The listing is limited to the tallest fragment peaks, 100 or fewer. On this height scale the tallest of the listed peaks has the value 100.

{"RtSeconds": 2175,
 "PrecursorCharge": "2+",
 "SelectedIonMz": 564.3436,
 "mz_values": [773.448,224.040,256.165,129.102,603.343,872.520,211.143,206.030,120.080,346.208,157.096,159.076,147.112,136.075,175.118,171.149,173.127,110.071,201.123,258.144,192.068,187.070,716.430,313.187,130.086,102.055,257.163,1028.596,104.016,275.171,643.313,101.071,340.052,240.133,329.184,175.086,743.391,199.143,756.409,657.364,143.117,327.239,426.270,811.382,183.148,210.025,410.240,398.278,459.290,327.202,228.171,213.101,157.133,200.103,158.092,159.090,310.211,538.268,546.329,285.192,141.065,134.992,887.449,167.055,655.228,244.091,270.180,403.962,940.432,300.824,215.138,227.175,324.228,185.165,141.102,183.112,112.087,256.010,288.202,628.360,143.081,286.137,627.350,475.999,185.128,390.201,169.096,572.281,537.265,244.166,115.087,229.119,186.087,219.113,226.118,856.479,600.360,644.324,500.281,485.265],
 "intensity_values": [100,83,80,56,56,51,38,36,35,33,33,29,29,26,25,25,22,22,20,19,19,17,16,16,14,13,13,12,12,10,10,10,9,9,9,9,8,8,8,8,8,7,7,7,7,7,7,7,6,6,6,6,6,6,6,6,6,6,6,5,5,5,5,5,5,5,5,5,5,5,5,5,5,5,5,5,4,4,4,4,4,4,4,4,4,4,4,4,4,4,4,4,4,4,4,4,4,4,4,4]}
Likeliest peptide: VGVVGLGSIAQK
Conf.: 0.99
Mods: none; Elemental formula: C50H90N14O15; Error: +1.5 ppm; Cleavages seen: 9 of 11; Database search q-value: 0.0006; Observed mass: 1126.673 Da
Peak identities: 147.112 (y1); 275.171 (y2); 346.208 (y3); 459.290 (y4); 603.343 (y6); 716.430 (y7); 773.448 (y8); 872.520 (y9); 157.096 (b2); 256.165 (b3); 130.086 (y1-NH3); 258.144 (y2-NH3); 329.184 (y3-NH3); 129.102 (a2); 228.171 (a3); 270.180 (int VGL); 313.187 (int IAQ); 327.202 (int VGLG); 101.071 (immonium Q)

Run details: Digestion enzyme: trypsin. These spectra were measured on Q Exactive HF.